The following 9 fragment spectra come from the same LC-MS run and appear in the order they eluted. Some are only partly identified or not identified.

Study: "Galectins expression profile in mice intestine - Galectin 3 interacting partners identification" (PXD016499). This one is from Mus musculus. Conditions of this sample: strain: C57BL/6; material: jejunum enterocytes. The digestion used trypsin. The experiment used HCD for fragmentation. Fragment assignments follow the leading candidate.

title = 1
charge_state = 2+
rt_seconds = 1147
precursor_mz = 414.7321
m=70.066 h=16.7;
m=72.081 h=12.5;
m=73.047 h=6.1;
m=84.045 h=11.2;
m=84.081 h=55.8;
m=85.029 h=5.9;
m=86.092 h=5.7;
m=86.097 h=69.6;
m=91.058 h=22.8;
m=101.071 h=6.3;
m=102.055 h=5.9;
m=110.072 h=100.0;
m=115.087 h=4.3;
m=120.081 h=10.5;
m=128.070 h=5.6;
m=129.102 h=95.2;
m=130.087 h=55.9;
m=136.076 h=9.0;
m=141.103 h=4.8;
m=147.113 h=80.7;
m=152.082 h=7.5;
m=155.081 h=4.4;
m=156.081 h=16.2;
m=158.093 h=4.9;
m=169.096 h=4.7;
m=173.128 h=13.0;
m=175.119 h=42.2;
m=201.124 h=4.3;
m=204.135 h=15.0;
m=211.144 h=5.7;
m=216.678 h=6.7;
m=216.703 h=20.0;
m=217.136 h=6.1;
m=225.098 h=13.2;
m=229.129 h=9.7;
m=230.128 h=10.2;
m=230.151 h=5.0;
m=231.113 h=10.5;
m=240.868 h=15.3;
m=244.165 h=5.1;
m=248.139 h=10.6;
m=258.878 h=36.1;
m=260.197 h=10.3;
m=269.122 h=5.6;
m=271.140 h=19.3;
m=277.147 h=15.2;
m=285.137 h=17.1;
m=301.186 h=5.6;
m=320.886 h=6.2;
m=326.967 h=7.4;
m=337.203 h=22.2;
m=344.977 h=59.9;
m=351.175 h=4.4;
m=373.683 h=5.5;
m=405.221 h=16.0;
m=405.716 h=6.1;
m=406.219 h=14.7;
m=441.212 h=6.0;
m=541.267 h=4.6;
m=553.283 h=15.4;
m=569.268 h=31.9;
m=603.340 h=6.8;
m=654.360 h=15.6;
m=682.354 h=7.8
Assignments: nothing assigned
First choice: unknown

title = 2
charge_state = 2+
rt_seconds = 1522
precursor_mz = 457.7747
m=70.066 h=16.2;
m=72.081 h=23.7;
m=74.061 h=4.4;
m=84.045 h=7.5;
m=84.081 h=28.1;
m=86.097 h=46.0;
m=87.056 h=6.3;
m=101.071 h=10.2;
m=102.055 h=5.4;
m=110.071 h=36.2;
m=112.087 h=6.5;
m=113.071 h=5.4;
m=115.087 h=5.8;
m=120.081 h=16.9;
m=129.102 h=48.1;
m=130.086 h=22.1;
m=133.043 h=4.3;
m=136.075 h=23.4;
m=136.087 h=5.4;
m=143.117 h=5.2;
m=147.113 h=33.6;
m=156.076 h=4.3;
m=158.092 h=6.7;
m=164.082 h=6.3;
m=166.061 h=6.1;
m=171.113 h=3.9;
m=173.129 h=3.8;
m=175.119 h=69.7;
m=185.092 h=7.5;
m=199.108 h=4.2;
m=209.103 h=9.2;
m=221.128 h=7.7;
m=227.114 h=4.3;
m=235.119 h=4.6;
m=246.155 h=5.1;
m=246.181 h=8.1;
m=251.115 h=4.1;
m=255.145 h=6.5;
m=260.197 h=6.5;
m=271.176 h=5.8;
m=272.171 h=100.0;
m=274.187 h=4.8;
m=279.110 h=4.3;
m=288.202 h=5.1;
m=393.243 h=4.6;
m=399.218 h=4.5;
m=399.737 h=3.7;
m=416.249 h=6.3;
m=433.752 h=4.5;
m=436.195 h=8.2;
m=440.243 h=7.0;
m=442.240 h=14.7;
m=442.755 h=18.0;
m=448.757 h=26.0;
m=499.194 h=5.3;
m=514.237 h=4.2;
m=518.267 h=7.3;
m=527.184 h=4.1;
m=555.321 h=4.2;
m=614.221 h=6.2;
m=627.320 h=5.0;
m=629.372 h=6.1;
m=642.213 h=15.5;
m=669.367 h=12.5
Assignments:
m/z 72.08: V immonium
m/z 84.08: K-17 immonium
m/z 86.10: L/I immonium
m/z 87.06: N immonium
m/z 112.09: R-17 immonium
m/z 129.10: y1-18
m/z 130.09: y1-17
m/z 147.11: y1
m/z 246.18: y2
m/z 442.24: b4
m/z 555.32: b5
m/z 669.37: b6
First choice: RAVDLNVK
How sure: low

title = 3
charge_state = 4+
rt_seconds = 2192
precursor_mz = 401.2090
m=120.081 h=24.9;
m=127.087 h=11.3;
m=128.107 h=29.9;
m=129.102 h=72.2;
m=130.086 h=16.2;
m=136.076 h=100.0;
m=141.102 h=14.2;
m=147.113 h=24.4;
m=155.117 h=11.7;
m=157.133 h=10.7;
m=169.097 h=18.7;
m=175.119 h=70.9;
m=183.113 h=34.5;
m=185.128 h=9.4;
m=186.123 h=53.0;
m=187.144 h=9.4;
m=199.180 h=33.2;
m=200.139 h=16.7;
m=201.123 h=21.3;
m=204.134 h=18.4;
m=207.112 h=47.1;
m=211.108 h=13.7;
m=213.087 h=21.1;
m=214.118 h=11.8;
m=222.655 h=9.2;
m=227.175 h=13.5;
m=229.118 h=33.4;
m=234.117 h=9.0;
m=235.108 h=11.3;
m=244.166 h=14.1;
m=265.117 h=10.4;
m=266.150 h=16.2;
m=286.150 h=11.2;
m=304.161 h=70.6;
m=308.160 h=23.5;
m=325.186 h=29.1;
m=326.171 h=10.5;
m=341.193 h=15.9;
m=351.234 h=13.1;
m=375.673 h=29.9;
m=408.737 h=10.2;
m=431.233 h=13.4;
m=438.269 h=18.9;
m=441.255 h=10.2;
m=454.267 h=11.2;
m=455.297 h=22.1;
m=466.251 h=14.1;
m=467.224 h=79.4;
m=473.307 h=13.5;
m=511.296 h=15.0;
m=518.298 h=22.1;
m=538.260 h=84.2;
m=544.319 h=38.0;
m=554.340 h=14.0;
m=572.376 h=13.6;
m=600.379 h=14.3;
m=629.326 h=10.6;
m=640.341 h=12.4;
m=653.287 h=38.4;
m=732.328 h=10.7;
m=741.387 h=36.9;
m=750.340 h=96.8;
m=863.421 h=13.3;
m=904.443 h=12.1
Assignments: nothing assigned
First choice: none found

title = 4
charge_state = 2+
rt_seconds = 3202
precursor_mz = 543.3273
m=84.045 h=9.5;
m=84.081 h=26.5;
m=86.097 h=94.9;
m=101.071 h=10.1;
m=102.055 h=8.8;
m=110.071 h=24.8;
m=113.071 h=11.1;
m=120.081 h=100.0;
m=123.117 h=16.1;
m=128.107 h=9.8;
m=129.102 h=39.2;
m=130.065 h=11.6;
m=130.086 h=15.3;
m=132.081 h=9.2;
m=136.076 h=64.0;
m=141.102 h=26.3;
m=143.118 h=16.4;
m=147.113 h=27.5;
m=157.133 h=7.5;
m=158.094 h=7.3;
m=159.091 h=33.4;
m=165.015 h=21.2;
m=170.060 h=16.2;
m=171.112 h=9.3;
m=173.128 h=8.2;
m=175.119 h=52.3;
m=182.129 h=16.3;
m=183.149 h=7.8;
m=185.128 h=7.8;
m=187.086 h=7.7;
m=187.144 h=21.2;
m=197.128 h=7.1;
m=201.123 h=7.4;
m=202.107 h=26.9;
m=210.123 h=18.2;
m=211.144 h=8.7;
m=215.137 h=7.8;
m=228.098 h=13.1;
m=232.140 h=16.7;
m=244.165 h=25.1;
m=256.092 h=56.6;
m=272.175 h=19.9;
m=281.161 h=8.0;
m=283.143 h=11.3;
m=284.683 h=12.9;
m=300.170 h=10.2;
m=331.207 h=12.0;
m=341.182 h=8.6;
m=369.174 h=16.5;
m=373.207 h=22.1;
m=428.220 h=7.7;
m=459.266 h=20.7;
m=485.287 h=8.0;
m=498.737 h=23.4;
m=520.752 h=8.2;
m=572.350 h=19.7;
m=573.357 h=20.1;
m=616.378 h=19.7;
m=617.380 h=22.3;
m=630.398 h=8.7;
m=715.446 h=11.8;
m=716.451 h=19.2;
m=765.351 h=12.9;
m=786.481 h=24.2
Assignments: nothing assigned
First choice: no peptide assigned

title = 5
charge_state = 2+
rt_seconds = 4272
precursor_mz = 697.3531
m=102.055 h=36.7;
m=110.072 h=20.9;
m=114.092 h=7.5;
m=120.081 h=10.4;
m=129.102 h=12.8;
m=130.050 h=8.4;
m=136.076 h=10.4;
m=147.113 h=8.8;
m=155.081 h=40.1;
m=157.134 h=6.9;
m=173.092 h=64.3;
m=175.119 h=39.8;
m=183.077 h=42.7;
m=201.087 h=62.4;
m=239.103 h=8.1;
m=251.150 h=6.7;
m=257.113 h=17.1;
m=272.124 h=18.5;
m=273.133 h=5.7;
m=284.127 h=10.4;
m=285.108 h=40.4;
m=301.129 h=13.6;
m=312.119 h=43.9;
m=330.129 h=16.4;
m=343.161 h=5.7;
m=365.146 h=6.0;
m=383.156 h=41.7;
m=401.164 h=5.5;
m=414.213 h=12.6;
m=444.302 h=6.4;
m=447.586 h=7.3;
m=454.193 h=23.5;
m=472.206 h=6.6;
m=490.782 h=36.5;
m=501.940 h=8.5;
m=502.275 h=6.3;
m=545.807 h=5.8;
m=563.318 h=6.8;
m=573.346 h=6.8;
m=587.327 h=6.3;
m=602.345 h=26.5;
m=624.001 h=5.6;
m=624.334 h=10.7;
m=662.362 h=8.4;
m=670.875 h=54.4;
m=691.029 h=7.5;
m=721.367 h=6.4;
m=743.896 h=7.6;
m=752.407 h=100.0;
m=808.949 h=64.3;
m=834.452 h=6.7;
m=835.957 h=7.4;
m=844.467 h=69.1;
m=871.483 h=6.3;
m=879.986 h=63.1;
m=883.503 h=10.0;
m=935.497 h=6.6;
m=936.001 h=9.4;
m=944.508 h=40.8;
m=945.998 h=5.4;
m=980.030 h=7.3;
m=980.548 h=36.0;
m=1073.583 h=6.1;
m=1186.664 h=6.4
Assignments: nothing assigned
First choice: none found
Some peaks fit a peptide that may have been co-isolated: EAEAAIYHLQLFEELRR, 3+, precursor 696.70. Ions: y1 175.12, b2 201.09, b3 330.13, b4 401.16, y3 444.30, b5 472.21, y4 573.35

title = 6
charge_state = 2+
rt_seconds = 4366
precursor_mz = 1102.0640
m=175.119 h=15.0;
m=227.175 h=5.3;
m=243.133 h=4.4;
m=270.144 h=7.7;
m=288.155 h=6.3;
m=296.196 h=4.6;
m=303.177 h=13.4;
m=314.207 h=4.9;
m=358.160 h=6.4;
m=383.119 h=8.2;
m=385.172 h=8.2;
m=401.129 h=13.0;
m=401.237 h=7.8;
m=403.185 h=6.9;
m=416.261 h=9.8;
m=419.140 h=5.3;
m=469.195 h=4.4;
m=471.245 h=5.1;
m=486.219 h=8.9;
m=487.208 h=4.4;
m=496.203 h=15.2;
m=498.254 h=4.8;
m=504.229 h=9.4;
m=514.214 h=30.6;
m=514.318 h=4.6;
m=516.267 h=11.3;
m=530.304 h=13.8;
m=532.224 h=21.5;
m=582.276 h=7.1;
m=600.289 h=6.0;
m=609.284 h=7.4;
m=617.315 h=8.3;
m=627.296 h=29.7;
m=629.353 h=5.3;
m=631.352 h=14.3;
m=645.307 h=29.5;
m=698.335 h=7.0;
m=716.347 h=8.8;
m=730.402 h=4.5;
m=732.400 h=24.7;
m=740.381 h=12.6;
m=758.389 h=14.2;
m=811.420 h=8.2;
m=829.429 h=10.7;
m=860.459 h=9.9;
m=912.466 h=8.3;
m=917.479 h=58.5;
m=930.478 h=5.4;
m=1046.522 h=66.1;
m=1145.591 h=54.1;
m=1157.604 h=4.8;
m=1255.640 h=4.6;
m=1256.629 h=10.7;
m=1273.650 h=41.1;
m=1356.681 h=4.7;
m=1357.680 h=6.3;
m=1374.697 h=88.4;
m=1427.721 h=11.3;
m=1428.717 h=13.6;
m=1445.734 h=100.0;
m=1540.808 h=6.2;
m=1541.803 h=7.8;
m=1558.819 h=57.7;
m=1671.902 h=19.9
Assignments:
m/z 175.12: y1
m/z 270.14: internal-TVS-18
m/z 288.16: internal-TVS
m/z 930.48: y8
m/z 1046.52: b11
m/z 1145.59: b12
m/z 1157.60: y10
m/z 1255.64: b13-18
m/z 1256.63: b13-17
m/z 1273.65: b13
m/z 1427.72: y13-17
m/z 1428.72: y13-17 M+1
First choice: SGGTVSRNSVTVQVM(ox)ALNPNR
How sure: moderate

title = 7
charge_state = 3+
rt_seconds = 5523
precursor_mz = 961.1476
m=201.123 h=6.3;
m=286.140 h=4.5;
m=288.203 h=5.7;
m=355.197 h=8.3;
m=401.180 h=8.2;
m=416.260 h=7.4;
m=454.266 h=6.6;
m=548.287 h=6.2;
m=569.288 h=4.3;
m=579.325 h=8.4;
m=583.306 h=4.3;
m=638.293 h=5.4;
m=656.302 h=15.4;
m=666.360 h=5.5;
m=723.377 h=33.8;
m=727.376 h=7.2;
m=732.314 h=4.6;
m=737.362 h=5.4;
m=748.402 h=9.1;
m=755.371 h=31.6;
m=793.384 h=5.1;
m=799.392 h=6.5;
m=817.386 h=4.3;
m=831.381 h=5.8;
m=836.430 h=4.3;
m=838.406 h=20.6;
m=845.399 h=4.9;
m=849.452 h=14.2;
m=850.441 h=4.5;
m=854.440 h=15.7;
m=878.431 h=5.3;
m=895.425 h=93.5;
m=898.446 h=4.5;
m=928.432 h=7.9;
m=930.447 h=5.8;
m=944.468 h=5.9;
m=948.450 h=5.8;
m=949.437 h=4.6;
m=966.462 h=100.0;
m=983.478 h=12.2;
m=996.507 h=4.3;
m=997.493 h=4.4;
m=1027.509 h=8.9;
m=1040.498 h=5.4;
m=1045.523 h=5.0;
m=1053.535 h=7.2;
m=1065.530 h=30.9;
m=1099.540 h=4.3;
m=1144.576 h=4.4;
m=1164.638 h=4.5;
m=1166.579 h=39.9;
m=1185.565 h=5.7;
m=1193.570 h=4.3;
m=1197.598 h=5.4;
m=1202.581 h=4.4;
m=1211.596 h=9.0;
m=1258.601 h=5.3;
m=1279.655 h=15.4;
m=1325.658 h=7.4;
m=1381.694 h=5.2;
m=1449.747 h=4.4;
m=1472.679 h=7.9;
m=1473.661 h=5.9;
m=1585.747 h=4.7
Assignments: nothing assigned
First choice: none found

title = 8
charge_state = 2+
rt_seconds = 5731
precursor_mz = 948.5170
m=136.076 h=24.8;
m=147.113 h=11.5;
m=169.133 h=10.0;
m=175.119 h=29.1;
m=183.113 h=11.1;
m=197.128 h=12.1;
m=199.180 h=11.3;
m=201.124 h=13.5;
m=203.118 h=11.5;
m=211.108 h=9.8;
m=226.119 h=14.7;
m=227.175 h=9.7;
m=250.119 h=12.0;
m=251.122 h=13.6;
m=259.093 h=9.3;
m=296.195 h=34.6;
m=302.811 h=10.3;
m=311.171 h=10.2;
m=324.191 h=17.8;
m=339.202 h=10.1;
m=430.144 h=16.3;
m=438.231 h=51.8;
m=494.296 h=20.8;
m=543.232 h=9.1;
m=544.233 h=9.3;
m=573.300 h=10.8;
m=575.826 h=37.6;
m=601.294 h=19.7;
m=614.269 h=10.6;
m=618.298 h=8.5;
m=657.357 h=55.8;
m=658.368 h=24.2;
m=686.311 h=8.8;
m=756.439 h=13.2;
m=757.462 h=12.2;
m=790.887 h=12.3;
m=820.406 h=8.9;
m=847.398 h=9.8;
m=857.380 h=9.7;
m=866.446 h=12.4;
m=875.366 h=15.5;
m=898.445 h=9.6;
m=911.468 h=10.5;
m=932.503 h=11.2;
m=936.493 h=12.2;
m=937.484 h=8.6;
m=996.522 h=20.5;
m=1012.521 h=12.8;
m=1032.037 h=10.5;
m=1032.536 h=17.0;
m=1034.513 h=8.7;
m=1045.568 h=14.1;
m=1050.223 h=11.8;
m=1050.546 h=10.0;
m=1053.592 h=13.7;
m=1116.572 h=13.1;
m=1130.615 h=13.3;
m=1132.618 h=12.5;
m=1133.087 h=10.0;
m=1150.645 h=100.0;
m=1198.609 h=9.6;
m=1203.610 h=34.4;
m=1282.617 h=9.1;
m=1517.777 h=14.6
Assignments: nothing assigned
First choice: unidentified

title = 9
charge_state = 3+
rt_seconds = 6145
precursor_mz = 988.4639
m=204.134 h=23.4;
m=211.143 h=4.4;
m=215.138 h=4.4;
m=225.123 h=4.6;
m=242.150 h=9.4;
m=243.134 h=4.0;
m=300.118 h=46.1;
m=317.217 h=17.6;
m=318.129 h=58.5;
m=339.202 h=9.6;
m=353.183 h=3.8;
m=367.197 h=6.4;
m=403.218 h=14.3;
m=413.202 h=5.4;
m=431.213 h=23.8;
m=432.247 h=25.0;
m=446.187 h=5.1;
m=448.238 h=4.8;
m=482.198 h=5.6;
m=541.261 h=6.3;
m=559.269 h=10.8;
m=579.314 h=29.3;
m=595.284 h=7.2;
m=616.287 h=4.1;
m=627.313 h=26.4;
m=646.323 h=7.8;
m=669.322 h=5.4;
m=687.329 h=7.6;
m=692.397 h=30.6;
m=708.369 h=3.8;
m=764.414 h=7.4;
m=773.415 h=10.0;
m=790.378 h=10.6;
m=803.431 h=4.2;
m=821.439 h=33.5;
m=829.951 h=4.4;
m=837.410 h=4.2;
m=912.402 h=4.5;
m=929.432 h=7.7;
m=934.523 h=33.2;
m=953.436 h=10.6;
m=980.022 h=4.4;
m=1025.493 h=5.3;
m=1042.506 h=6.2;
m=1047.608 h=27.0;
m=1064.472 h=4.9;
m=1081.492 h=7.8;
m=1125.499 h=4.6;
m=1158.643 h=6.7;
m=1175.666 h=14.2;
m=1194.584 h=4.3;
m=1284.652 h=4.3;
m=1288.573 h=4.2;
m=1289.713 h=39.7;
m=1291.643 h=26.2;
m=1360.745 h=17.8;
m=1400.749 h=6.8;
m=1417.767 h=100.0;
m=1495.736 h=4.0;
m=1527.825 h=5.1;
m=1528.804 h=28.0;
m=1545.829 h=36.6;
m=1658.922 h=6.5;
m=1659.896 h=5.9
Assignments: nothing assigned
First choice: none found